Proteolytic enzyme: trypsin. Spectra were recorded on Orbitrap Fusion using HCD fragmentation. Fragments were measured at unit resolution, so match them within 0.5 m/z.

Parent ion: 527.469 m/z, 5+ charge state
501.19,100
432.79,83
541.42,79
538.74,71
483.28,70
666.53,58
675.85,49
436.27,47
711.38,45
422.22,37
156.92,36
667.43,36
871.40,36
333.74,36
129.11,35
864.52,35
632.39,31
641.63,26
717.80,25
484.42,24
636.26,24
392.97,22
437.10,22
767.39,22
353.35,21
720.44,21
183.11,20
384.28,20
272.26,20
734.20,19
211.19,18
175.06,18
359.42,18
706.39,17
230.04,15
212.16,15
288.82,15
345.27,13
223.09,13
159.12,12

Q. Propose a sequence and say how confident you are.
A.
* GDRQYNHPILSSATQTPTHEKPR | confident, 99%

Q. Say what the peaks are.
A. {"175.06": "y1", "272.26": "y2", "333.74": "y5²⁺", "384.28": "y6²⁺", "432.79": "y7²⁺", "436.27": "b7²⁺", "483.28": "y8²⁺", "541.42": "b9²⁺", "641.63": "b11²⁺", "666.53": "y5", "706.39": "a6", "720.44": "y13²⁺ or b13²⁺", "734.20": "b6", "767.39": "y6", "864.52": "y7", "871.40": "b7"}